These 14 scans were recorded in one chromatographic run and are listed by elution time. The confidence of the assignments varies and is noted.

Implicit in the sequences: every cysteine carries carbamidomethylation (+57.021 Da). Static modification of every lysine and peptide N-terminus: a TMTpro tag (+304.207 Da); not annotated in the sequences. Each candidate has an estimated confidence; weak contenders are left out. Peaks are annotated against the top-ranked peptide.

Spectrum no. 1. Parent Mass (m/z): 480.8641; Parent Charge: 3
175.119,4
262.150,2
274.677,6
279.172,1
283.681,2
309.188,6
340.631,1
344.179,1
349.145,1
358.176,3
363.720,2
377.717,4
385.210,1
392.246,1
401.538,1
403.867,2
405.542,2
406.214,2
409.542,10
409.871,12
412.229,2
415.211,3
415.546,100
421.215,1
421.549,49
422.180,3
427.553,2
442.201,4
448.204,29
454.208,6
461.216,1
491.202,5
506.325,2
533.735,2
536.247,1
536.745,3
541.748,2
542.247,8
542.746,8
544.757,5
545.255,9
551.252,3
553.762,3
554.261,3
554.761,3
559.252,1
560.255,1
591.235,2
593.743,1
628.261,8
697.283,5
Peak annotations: 175.119: y1; 262.150: y2; 274.677: b2++; 309.188: b3-H3PO4++; 358.176: b3++; 377.717: b4-H3PO4++; 392.246: b1; 422.180: y3; 448.204: p-H3PO4+++; 461.216: b5-H3PO4++; 491.202: y4-H3PO4; 628.261: y5-H3PO4
Assignment: SRS(+79.97)HS(+79.97)CSR (confident)
Molecular formula: C43[13C]7H88N18[15N]2O23P2S; Theoretical neutral mass: 1439.5703 Da; Share of listed intensity explained: 22%; Bonds covered: 6 of 7; Taxon: Homo sapiens

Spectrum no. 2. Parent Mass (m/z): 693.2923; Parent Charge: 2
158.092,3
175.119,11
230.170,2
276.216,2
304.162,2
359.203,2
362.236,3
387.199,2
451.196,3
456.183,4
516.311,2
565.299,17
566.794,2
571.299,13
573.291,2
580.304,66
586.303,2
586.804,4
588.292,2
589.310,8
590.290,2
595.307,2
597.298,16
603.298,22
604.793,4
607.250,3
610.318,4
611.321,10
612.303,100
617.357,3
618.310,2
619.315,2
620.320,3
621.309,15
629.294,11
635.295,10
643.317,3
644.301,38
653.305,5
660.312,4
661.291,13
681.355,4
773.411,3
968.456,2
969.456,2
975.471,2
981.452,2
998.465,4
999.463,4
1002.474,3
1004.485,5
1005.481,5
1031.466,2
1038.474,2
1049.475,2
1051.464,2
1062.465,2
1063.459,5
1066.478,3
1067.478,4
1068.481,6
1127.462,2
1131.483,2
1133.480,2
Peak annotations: 158.092: y1-NH3; 175.119: y1; 304.162: y2; 362.236: b1; 387.199: y3-CH4SO; 451.196: y3; 516.311: b3-CH4SO; 580.304: b3; 607.250: y5-H3PO4; 617.357: b4-CH4SO; 644.301: p-H3PO4++; 661.291: p-CH4SO++; 681.355: b4
Assignment: GAM(+15.99)TSS(+79.97)M(+15.99)ER (possible) or GAM(+15.99)TS(+79.97)SM(+15.99)ER (possible)
The fragments leave the site open.
Taxon: Homo sapiens

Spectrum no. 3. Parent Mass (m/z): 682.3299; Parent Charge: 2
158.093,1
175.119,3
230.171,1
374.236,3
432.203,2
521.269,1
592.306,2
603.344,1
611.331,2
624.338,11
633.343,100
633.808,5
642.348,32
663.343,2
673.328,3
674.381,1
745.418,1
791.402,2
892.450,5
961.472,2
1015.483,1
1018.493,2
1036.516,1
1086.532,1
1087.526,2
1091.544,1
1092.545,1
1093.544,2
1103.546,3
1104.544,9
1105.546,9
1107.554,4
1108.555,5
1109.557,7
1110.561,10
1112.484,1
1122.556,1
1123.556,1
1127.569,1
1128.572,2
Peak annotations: 158.093: y1-NH3; 175.119: y1; 521.269: y5; 592.306: y6; 603.344: b3-H3PO4; 633.343: p-H3PO4++; 663.343: y7; 673.328: p-H2O++; 674.381: b4-H3PO4; 745.418: b5-H3PO4; 791.402: y8; 892.450: y9; 1015.483: b7
Assignment: S(+79.97)TQAATASSR (confident)
Molecular formula: C45[13C]7H92N15[15N]2O23P; Theoretical neutral mass: 1362.6465 Da; Share of listed intensity explained: 50%; Bonds covered: 7 of 9; Taxon: Homo sapiens

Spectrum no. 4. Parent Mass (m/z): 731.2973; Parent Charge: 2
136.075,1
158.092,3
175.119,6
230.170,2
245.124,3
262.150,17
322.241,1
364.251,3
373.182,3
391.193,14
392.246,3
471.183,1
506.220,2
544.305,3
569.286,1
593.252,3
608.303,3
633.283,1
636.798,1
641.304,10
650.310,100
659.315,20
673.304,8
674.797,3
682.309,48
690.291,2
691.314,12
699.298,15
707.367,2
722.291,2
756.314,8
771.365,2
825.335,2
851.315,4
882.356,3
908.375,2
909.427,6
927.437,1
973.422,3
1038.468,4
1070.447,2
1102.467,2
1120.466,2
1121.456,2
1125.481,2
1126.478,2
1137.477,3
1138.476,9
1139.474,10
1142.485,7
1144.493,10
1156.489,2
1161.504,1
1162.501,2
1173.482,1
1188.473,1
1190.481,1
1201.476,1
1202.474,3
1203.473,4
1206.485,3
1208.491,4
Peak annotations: 136.075: Imm-Y; 158.092: y1-NH3; 175.119: y1; 245.124: y2-NH3; 262.150: y2; 364.251: a1; 373.182: y3-H2O; 391.193: y3; 392.246: b1; 506.220: y4; 593.252: y5; 608.303: b3-H3PO4; 682.309: p-H3PO4++; 699.298: p-CH4SO++; 722.291: p-H2O++; 756.314: y6; 771.365: b4-H3PO4; 825.335: y7-H3PO4; 973.422: b6-H3PO4; 1102.467: b7-H3PO4
Assignment: SM(+15.99)S(+79.97)YSDESR (confident)
Molecular formula: C49[13C]7H90N13[15N]2O26PS; Theoretical neutral mass: 1460.5815 Da; Share of listed intensity explained: 36%; Bonds covered: 7 of 8; Taxon: Homo sapiens

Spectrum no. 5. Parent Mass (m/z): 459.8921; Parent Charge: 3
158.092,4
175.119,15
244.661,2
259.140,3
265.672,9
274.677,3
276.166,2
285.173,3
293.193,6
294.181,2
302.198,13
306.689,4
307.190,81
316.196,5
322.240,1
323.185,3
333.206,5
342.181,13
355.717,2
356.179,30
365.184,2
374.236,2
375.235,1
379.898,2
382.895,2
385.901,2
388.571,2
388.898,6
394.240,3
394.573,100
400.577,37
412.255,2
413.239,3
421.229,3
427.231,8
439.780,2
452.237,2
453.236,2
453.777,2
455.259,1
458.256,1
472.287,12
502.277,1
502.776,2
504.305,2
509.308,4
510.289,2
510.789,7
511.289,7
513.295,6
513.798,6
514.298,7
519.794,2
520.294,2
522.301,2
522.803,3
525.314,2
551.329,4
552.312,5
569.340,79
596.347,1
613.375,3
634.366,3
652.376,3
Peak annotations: 158.092: y1-NH3; 175.119: y1; 259.140: y2-NH3; 265.672: b2-H3PO4++; 276.166: y2; 285.173: y5++; 294.181: int. PPV; 356.179: b3-H3PO4++; 375.235: y3; 427.231: p-H3PO4+++; 455.259: y4-NH3; 472.287: y4; 551.329: y5-H2O; 552.312: y5-NH3; 569.340: y5; 652.376: y6-H3PO4
Assignment: S(+79.97)RT(+79.97)PPVTR (confident)
Molecular formula: C46[13C]7H95N15[15N]2O21P2; Theoretical neutral mass: 1376.6539 Da; Share of listed intensity explained: 33%; Bonds covered: 5 of 7; Taxon: Homo sapiens

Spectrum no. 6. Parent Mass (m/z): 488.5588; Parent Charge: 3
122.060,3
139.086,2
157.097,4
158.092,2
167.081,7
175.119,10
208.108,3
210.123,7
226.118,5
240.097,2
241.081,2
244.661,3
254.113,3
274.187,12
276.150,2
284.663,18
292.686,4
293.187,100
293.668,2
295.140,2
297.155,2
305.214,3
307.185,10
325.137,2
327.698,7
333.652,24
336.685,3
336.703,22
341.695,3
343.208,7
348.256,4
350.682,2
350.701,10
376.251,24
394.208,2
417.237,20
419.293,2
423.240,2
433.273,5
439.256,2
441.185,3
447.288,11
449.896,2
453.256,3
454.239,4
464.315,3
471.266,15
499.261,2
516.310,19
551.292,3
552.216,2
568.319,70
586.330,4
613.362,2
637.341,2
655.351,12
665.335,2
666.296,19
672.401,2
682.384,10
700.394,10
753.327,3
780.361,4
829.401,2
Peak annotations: 158.092: y1-NH3; 175.119: y1; 226.118: int. PQ; 274.187: y2; 284.663: y5-H3PO4++; 305.214: intact tag; 325.137: y5-NH3++; 333.652: y5++; 343.208: y3-H3PO4; 348.256: a1; 376.251: b1; 419.293: a2; 441.185: y3; 447.288: b2; 471.266: y4-H3PO4; 516.310: b3-H3PO4; 552.216: y4-NH3; 568.319: y5-H3PO4; 613.362: b4-H3PO4; 655.351: y6-H3PO4; 666.296: y5; 700.394: b5-H3PO4; 753.327: y6; 780.361: b5-H2O
Assignment: AAS(+79.97)PSPQS(+79.97)VR (confident)
Molecular formula: C49[13C]7H97N15[15N]2O24P2; Theoretical neutral mass: 1462.6543 Da; Share of listed intensity explained: 51%; Bonds covered: 7 of 9; Taxon: Homo sapiens

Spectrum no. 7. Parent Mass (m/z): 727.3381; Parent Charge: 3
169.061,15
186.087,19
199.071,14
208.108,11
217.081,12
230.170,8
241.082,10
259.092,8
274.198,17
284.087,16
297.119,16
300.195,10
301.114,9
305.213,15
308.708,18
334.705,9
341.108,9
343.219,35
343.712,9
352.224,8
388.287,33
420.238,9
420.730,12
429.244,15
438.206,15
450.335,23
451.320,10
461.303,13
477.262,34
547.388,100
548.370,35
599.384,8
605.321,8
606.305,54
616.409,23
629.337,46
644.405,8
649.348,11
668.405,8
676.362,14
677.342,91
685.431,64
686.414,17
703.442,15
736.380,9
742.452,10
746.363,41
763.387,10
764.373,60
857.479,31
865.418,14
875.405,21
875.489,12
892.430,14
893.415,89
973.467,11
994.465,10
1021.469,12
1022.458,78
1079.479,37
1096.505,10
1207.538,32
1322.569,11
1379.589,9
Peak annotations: 186.087: int. GQ; 199.071: int. SE-H2O; 217.081: int. SE; 241.082: int. EE-H2O; 259.092: int. EE; 305.213: intact tag; 451.320: y1; 477.262: b2; 548.370: y2; 606.305: b3; 649.348: a4; 677.342: b4; 736.380: a5; 746.363: b5-H2O; 764.373: b5; 865.418: a6; 875.405: b6-H2O; 875.489: y6-H3PO4; 893.415: b6; 973.467: y6; 994.465: a7; 1022.458: b7; 1079.479: b8; 1207.538: b9
Assignment: GDEASEEGQNGSS(+79.97)PK (likely) or GDEASEEGQNGS(+79.97)SPK (unlikely)
The fragments leave the site open.
Taxon: Homo sapiens

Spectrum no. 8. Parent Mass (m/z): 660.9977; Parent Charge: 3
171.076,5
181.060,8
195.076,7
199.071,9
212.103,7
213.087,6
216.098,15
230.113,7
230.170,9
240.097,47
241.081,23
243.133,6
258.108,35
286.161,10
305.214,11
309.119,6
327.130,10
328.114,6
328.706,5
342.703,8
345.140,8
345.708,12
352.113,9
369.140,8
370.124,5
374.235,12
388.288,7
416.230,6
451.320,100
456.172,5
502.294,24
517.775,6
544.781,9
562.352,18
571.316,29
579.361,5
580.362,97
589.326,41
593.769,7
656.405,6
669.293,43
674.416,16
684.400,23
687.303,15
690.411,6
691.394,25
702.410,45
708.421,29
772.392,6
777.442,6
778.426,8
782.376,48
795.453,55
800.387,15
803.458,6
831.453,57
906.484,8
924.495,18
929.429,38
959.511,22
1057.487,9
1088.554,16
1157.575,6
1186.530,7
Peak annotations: 216.098: int. QS; 230.113: int. EQ-CO; 240.097: int. EQ-H2O; 243.133: int. IE; 258.108: int. EQ; 305.214: intact tag; 327.130: int. QES-H2O; 345.140: int. QES; 345.708: y3-H2O++; 451.320: y1; 502.294: b2-H3PO4; 517.775: y6-H2O++; 562.352: y2-H2O; 580.362: y2; 589.326: b3-H3PO4; 669.293: b3-H2O; 687.303: b3; 690.411: y3-H2O; 691.394: y3-NH3; 702.410: b4-H3PO4; 708.421: y3; 772.392: a4; 777.442: y4-H2O; 778.426: y4-NH3; 782.376: b4-H2O; 795.453: y4; 800.387: b4; 831.453: b5-H3PO4; 906.484: y5-H2O; 924.495: y5; 929.429: b5; 959.511: b6-H3PO4; 1057.487: b6; 1088.554: b7-H3PO4; 1186.530: b7
Assignment: S(+79.97)QSIEQESQEK (confident)
Molecular formula: C67[13C]14H136N17[15N]4O33P; Theoretical neutral mass: 1979.9698 Da; Share of listed intensity explained: 77%; Bonds covered: 8 of 10; Taxon: Homo sapiens

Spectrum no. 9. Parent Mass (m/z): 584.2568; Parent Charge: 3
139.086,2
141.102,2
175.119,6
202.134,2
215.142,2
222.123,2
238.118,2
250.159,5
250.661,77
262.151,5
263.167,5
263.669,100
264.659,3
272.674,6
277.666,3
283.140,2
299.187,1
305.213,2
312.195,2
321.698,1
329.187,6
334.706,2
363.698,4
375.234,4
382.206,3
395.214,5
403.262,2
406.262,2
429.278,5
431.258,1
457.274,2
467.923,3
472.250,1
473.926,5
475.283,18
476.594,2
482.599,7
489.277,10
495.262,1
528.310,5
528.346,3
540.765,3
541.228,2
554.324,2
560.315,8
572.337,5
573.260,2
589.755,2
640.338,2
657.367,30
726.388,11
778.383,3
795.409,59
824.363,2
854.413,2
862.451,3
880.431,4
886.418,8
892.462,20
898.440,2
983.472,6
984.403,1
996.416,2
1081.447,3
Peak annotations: 175.119: y1; 262.151: y2; 283.140: int. PAN; 305.213: intact tag; 329.187: y6++; 363.698: y7-H3PO4++; 375.234: y3; 406.262: b1; 472.250: y4-NH3; 475.283: b2-H3PO4; 489.277: y4; 540.765: y10-H3PO4++; 541.228: y9++; 560.315: y5; 572.337: b3-H3PO4; 573.260: b2; 589.755: y10++; 640.338: y6-NH3; 657.367: y6; 726.388: y7-H3PO4; 824.363: y7; 886.418: y8-H3PO4; 983.472: y9-H3PO4; 984.403: y8; 996.416: b6-H3PO4; 1081.447: y9
Assignment: TS(+79.97)PPCS(+79.97)PANLSR (confident)
Molecular formula: C60[13C]7H114N18[15N]2O28P2S; Theoretical neutral mass: 1749.7483 Da; Share of listed intensity explained: 29%; Bonds covered: 11 of 11; Taxon: Homo sapiens

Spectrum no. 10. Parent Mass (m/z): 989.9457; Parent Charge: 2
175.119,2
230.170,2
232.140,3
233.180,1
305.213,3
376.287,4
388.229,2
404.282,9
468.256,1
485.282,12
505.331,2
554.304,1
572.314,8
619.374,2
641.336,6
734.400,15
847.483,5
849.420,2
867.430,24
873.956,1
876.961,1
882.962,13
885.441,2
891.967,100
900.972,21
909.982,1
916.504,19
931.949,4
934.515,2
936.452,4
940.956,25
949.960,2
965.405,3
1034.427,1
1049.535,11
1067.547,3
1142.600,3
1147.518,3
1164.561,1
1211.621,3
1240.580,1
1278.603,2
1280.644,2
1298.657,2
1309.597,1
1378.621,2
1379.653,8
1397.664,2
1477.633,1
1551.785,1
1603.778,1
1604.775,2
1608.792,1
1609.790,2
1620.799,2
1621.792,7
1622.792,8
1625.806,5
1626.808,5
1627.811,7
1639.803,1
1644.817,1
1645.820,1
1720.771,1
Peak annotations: 175.119: y1; 232.140: y2; 305.213: intact tag; 376.287: a1; 388.229: y4; 404.282: b1; 468.256: y5-NH3; 485.282: y5; 505.331: b2; 554.304: y6-H2O; 572.314: y6; 619.374: b3; 641.336: y7-H3PO4; 734.400: b4; 847.483: b5; 867.430: y9-H3PO4; 916.504: b6-H3PO4; 940.956: p-H3PO4++; 965.405: y9; 1034.427: y10-H3PO4; 1142.600: b8-H3PO4; 1147.518: y11-H3PO4; 1240.580: b8; 1309.597: b9-H3PO4; 1477.633: y14-H3PO4
Assignment: VTNDIS(+79.97)PES(+79.97)SPGVGR (probable) or VTNDIS(+79.97)PESS(+79.97)PGVGR (unlikely)
The fragments leave the site open.
Molecular formula: C70[13C]7H130N20[15N]2O34P2; Theoretical neutral mass: 1977.8771 Da; Share of listed intensity explained: 40%; Bonds covered: 12 of 14; Taxon: Homo sapiens

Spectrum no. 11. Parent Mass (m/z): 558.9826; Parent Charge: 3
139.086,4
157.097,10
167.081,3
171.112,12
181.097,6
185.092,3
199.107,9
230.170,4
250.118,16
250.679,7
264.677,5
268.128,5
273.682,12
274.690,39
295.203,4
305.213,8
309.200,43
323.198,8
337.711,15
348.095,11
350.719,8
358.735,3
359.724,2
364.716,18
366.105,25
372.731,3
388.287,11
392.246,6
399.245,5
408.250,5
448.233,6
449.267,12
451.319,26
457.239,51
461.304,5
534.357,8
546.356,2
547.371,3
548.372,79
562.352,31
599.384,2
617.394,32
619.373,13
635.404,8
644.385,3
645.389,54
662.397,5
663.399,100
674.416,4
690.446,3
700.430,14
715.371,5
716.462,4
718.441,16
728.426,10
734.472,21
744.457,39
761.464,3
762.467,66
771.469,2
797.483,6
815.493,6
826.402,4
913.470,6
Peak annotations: 171.112: int. GL; 181.097: int. PT-H2O; 199.107: int. PT; 274.690: y2++; 305.213: intact tag; 309.200: y3-H3PO4++; 348.095: int. PTS(+79.97)-H2O; 359.724: y4-H3PO4++; 366.105: int. PTS(+79.97); 392.246: b1; 408.250: y5-H3PO4++; 448.233: y5-H2O++; 449.267: b2; 451.319: y1; 457.239: y5++; 534.357: a3; 548.372: y2; 562.352: b3; 617.394: y3-H3PO4; 635.404: a4; 645.389: b4-H2O; 663.399: b4; 715.371: y3; 718.441: y4-H3PO4; 734.472: a5; 744.457: b5-H2O; 762.467: b5; 815.493: y5-H3PO4; 913.470: y5
Assignment: SGLTVPTS(+79.97)PK (confident)
Molecular formula: C59[13C]14H126N13[15N]4O24P; Theoretical neutral mass: 1673.9250 Da; Share of listed intensity explained: 76%; Bonds covered: 8 of 9; Taxon: Homo sapiens

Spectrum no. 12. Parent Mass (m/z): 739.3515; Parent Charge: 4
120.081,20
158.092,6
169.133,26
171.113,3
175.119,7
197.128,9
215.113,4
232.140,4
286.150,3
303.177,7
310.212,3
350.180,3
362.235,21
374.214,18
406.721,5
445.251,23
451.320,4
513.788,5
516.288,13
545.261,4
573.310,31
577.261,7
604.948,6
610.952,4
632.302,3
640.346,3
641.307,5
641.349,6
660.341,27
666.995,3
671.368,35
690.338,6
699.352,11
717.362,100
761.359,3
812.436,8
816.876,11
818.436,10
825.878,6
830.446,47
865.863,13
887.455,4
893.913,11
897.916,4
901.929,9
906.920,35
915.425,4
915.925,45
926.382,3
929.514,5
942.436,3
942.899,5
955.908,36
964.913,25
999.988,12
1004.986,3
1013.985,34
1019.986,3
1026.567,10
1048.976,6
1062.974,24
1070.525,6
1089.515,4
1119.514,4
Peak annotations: 120.081: Imm-F; 158.092: y1-NH3; 169.133: int. PV-CO; 171.113: int. LG; 175.119: y1; 197.128: int. PV; 215.113: y2-NH3; 232.140: y2; 286.150: y3-NH3; 303.177: y3; 310.212: int. PVL; 350.180: y9-H2O++; 362.235: b1; 374.214: y4; 406.721: y10-H2O++; 445.251: y5; 513.788: y12++; 516.288: y6; 573.310: y7; 660.341: y8; 671.368: b4; 699.352: y9-H2O; 717.362: y9; 812.436: y10-H2O; 816.876: b12-H3PO4++; 818.436: b5; 830.446: y10; 865.863: b12++; 887.455: b6-H3PO4; 915.925: b14-H3PO4++; 929.514: y11; 955.908: b14-H2O++; 964.913: b14++; 1013.985: b16-H3PO4++; 1019.986: y21-H3PO4++; 1026.567: y12; 1062.974: b16++; 1070.525: b17-H3PO4++; 1089.515: b8-H3PO4; 1119.514: b17++
Assignment: GPPDFS(+79.97)SDEEREPTPVLGSGAAAAGR (possible) or GPPDFSS(+79.97)DEEREPTPVLGSGAAAAGR (unlikely) or GPPDFSSDEEREPT(+79.97)PVLGSGAAAAGR (unlikely)
The fragments leave the site open.
Taxon: Homo sapiens

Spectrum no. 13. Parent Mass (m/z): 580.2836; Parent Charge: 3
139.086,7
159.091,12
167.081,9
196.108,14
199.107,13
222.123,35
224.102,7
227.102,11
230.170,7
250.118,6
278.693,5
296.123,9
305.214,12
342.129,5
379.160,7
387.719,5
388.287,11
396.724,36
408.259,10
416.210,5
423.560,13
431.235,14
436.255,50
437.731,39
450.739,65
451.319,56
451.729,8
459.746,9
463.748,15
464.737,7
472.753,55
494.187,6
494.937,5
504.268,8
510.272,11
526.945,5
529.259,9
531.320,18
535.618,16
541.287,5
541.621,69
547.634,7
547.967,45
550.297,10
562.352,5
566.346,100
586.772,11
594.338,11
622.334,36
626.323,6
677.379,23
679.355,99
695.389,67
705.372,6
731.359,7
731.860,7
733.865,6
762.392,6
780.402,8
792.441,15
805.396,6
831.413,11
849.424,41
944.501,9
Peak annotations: 159.091: Imm-W; 199.107: int. PE-CO; 227.102: int. PE; 305.214: intact tag; 342.129: int. PED; 387.719: y4-H2O++; 396.724: y4++; 408.259: a1; 431.235: y5-H3PO4++; 436.255: b1; 451.319: y1; 510.272: y7-H3PO4++; 566.346: y2; 594.338: a2; 622.334: b2; 677.379: y3-H2O; 679.355: b3; 695.389: y3; 762.392: b4-H2O; 780.402: b4; 792.441: y4; 849.424: b5-H3PO4
Assignment: MWGTS(+79.97)PEDK (confident)
Molecular formula: C61[13C]14H118N13[15N]4O25PS; Theoretical neutral mass: 1737.8294 Da; Share of listed intensity explained: 51%; Bonds covered: 8 of 8; Taxon: Homo sapiens

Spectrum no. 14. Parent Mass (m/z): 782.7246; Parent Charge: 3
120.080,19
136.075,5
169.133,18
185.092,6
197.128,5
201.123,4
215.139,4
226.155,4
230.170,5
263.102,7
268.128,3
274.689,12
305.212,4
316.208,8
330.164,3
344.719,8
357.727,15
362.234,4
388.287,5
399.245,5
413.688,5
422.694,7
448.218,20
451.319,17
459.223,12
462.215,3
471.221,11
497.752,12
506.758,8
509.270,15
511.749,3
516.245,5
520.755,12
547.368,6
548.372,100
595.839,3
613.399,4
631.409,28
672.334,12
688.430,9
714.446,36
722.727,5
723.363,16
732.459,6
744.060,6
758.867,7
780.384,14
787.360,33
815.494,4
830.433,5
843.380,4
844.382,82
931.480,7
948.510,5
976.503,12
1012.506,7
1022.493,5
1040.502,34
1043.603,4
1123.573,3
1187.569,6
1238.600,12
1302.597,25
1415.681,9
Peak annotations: 120.080: Imm-F; 136.075: Imm-Y; 169.133: int. PV-CO; 197.128: int. PV; 215.139: int. LT; 263.102: int. FD; 274.689: y2++; 305.212: intact tag; 316.208: y3-H3PO4++; 330.164: int. DLT; 362.234: b1; 451.319: y1; 459.223: int. PVFD; 509.270: b2; 548.372: y2; 631.409: y3-H3PO4; 672.334: b3; 723.363: b4-CH4SO; 732.459: y4-H3PO4; 780.384: b5-CH4SO; 787.360: b4; 830.433: y4; 844.382: b5; 931.480: y5; 976.503: b7-CH4SO; 1012.506: a7; 1022.493: b7-H2O; 1040.502: b7; 1123.573: b8-CH4SO; 1187.569: b8; 1238.600: b9-CH4SO; 1302.597: b9; 1415.681: b10
Assignment: GM(+15.99)YDGPVFDLTTT(+79.97)PK (confident)
Molecular formula: C90[13C]14H163N18[15N]4O34PS; Theoretical neutral mass: 2345.1511 Da; Share of listed intensity explained: 70%; Bonds covered: 12 of 14; Taxon: Homo sapiens

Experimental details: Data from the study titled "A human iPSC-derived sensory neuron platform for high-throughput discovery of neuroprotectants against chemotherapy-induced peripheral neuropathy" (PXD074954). Species sampled: Homo sapiens. Recorded for this sample: run type: fraction series; extract: Fe-NTA phosphopeptide enrichment; fraction: 7. Enzyme used for proteolysis: trypsin. MS2 spectra: HCD, acquired on Orbitrap Ascend.